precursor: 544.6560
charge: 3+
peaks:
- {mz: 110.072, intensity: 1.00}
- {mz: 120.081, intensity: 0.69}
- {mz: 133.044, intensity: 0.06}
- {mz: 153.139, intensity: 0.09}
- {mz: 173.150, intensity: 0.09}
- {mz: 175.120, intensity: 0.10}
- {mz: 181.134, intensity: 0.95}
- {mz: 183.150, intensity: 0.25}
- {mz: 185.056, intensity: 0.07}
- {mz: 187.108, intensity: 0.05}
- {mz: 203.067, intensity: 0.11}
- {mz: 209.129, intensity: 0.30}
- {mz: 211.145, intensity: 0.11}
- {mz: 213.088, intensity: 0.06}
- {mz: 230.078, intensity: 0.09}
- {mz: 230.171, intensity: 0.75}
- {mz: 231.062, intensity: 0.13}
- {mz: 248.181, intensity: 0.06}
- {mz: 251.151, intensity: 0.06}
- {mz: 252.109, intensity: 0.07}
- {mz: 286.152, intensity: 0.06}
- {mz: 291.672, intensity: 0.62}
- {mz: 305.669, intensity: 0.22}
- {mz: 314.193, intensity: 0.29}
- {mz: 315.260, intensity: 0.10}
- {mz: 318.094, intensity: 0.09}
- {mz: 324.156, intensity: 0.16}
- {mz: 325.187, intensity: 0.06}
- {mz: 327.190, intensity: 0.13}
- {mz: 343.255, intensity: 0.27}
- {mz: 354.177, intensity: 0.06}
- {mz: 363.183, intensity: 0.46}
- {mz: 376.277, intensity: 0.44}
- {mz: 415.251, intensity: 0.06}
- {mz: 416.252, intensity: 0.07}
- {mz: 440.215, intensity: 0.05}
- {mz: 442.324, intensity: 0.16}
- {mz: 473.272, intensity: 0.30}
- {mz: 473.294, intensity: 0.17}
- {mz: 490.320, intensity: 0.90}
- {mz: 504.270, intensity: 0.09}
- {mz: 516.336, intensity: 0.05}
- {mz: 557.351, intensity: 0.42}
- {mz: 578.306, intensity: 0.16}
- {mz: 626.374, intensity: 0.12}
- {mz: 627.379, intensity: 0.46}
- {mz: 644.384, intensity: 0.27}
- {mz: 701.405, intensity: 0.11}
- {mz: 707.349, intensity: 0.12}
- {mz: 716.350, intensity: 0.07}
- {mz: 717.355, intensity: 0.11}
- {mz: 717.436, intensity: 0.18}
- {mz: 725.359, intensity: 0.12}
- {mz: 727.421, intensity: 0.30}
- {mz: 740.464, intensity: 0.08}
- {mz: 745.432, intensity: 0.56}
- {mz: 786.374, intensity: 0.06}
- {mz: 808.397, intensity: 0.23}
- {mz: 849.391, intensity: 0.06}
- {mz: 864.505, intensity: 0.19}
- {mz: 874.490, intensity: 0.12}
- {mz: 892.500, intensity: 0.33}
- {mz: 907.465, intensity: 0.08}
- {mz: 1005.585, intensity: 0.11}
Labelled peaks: [(110.072, "H immonium"), (490.320, "y2"), (230.171, "whole tag"), (120.081, "F immonium"), (745.432, "b5"), (627.379, "y3"), (376.277, "y1"), (557.351, "b3"), (892.500, "b6"), (727.421, "b5-H2O"), (314.193, "y3++"), (343.255, "b1"), (644.384, "b4"), (864.505, "a6"), (717.436, "a5"), (473.294, "y2-NH3"), (442.324, "b2"), (874.490, "b6-H2O"), (626.374, "b4-H2O"), (203.067, "internal N(deam)S"), (1005.585, "b7"), (315.260, "a1"), (740.464, "y4"), (185.056, "internal N(deam)S-H2O"), (252.109, "internal HN"), (251.151, "internal LH")]
Candidates:
  (tmt)-LVN(deam)STFLHNK(tmt) | firm
Monoisotopic mass: 1630.9448 Da
Explained intensity: 58%
Precursor neutral mass: 1630.946 Da

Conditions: Origin (species): Mus musculus. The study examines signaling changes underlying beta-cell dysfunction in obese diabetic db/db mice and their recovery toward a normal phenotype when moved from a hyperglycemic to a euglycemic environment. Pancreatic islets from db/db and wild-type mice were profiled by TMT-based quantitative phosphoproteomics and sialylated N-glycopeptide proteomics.